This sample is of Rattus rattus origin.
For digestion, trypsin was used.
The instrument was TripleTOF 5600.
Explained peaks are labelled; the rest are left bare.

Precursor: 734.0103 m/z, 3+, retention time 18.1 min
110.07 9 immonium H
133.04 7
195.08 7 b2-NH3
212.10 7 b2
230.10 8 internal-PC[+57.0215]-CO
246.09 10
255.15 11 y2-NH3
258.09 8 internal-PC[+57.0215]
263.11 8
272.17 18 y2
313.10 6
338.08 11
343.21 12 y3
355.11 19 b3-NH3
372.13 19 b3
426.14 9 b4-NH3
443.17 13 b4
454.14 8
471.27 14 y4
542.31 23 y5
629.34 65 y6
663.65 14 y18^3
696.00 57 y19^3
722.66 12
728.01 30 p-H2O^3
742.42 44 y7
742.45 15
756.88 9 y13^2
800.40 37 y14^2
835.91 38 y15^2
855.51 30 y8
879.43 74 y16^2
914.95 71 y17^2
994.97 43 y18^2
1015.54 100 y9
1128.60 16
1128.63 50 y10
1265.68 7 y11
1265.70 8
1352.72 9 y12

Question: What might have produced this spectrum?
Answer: NPC[+57.0215]ASASC[+57.0215]SHLC[+57.0215]LLSAQAPR
Confidence: secure, 99%
Could also be: none